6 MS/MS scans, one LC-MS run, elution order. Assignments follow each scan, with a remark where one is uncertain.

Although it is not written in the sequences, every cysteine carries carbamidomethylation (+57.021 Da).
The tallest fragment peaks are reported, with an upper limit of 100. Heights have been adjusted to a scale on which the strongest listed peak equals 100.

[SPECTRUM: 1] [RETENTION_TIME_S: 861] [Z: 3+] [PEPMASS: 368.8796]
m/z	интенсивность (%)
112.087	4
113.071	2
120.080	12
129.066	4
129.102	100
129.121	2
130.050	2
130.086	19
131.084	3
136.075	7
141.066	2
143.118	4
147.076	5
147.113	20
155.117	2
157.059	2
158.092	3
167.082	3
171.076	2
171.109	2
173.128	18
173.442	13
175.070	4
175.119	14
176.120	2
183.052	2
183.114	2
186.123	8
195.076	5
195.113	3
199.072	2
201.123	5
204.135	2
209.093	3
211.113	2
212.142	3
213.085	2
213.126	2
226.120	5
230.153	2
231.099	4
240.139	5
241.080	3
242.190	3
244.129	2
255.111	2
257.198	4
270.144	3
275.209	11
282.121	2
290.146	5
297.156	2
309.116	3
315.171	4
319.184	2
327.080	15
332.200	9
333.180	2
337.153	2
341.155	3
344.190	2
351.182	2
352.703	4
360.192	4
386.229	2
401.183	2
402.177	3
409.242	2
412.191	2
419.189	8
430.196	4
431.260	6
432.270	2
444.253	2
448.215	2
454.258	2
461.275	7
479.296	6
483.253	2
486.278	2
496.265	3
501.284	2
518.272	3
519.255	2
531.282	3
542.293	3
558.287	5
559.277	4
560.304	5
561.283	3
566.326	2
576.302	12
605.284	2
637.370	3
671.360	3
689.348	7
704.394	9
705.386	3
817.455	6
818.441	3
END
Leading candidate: LSSLKDGEKK
Probability: 95%
Calculated monoisotopic mass: 1103.6186 Da
Precursor mass error: -1.5 ppm
Protein's organism: Fusobacterium nucleatum
Assigned peaks: 129.102 (y1-H2O), 130.086 (y1-NH3), 147.113 (y1), 173.128 (a2), 183.114 (b2-H2O), 201.123 (b2), 257.198 (y2-H2O), 270.144 (b3-H2O), 275.209 (y2), 344.190 (y6-NH3^2), 352.703 (y6^2), 409.242 (y7^2), 430.196 (int. KDGE), 444.253 (y4-NH3), 461.275 (y4), 558.287 (y5-H2O), 559.277 (y5-NH3), 576.302 (y5), 704.394 (y6)

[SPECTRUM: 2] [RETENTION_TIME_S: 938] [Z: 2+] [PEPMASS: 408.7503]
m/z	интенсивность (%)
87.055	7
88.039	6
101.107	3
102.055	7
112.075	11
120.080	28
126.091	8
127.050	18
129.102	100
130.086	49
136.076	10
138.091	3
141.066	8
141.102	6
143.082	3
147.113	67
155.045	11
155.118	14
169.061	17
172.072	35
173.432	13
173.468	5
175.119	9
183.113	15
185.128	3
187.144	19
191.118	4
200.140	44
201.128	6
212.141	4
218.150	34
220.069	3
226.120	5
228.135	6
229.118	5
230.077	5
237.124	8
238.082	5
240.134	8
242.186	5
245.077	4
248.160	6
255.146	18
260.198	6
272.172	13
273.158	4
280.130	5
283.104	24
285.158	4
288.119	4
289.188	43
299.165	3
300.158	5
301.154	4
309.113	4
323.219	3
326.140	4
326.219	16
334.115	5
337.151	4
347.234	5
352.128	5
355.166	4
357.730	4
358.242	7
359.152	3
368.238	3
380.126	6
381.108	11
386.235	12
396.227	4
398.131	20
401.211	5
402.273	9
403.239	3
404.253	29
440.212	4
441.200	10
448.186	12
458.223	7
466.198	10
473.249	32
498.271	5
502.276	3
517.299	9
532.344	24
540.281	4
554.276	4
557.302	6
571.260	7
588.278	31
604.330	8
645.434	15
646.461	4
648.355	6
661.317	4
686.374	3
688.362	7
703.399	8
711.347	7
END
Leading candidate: GNLKGSIK
Probability: 90%
Calculated monoisotopic mass: 815.4865 Da
Precursor mass error: -0.6 ppm
Protein's organism: Fusobacterium nucleatum
Assigned peaks: 87.055 (Imm-N), 101.107 (Imm-K), 129.102 (y1-H2O), 130.086 (y1-NH3), 147.113 (y1), 155.045 (b2-NH3), 172.072 (b2), 242.186 (y2-H2O), 255.146 (int. KGS-H2O), 260.198 (y2), 273.158 (int. KGS), 285.158 (b3), 323.219 (y6^2), 347.234 (y3), 386.235 (y4-H2O), 396.227 (b4-NH3), 404.253 (y4), 532.344 (y5), 540.281 (b6-NH3), 557.302 (b6), 645.434 (y6)

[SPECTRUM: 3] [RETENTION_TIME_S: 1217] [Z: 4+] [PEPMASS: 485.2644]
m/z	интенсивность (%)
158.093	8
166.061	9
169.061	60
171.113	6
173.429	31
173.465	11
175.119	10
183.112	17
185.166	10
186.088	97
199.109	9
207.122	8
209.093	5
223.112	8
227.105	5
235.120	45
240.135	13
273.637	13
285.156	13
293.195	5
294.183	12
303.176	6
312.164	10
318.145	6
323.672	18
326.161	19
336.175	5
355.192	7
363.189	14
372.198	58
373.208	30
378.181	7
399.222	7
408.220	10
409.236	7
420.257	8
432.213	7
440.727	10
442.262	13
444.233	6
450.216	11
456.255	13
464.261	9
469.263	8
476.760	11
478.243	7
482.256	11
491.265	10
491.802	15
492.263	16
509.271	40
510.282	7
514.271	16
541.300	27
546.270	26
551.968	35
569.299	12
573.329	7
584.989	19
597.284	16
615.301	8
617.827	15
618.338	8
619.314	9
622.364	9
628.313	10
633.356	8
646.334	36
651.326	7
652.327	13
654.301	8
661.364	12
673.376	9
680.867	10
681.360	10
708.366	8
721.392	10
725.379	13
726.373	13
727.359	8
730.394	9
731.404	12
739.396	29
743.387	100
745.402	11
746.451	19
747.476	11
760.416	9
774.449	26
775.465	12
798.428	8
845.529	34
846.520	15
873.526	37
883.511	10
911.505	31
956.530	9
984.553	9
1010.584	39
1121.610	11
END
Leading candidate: unassigned

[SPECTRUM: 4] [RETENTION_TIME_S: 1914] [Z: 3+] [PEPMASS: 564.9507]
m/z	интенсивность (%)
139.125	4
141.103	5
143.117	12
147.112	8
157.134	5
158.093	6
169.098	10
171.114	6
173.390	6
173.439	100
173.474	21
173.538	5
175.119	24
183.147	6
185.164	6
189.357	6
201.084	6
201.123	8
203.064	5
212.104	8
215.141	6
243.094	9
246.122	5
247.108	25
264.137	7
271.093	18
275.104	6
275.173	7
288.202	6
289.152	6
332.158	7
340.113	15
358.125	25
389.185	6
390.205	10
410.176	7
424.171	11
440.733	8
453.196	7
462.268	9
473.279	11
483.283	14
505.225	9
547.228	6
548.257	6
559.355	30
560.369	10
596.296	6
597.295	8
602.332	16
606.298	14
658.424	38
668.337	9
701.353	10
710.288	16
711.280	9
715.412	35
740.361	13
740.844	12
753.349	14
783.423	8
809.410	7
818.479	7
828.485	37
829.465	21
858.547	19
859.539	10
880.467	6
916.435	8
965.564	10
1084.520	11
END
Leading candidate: QYSDAYHLLENIAR
Probability: 95%
Calculated monoisotopic mass: 1691.8267 Da
Precursor mass error: +2.1 ppm
Protein's organism: Fusobacterium nucleatum
Assigned peaks: 158.093 (y1-NH3), 175.119 (y1), 264.137 (a2), 275.104 (b2-NH3), 424.171 (b7-H2O^2), 473.279 (y4), 483.283 (y8^2), 602.332 (y5), 701.353 (y12^2), 710.288 (b6-H2O), 715.412 (y6), 828.485 (y7), 965.564 (y8)

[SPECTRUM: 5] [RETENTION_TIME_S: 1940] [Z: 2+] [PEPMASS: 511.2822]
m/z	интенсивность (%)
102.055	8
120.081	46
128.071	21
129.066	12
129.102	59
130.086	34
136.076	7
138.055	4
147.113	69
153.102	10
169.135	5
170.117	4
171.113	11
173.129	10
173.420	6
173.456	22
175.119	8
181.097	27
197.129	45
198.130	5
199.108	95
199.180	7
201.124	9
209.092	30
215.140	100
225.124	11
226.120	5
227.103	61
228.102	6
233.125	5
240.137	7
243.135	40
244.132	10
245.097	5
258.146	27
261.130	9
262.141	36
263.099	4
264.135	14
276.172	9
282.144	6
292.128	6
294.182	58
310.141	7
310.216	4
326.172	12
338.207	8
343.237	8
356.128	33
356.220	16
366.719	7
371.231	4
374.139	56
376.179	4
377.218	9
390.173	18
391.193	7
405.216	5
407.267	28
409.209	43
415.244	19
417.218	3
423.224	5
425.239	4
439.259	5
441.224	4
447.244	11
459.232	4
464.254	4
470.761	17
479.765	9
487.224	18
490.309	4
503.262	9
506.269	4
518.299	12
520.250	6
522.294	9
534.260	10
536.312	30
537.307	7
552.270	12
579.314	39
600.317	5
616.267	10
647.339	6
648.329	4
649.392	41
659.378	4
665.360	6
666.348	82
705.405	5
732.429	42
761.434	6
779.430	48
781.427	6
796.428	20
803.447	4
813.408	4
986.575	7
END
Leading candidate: EILSGLFDK
Probability: 98%
Calculated monoisotopic mass: 1020.5492 Da
Precursor mass error: +0.7 ppm
Protein's organism: Fusobacterium nucleatum
Assigned peaks: 102.055 (a1), 120.081 (Imm-F), 129.102 (y1-H2O), 130.086 (y1-NH3), 147.113 (y1), 215.140 (a2), 225.124 (b2-H2O), 240.137 (int. LSG-H2O), 243.135 (b2), 244.132 (y2-H2O), 258.146 (int. LSG), 262.141 (y2), 338.207 (b3-H2O), 356.220 (b3), 371.231 (int. ILSG), 405.216 (int. SGLF), 409.209 (y3), 425.239 (b4-H2O), 522.294 (y4), 579.314 (y5), 666.348 (y6), 779.430 (y7)

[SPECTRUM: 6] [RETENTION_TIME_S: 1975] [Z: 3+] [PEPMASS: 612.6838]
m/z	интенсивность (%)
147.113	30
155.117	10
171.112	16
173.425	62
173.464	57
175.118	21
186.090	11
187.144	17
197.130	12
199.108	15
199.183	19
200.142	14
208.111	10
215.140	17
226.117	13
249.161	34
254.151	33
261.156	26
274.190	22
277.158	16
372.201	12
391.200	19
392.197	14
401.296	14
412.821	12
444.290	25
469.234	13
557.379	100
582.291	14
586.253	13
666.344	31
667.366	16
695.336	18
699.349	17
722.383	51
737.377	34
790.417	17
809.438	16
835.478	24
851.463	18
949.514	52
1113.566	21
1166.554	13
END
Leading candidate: no confident match

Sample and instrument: The sample was obtained from Fusobacterium nucleatum subsp. nucleatum ATCC 23726. Sample details: strain: ATCC 23726. Protein digestion was performed with trypsin. Instrument: Orbitrap Fusion; fragmentation: HCD.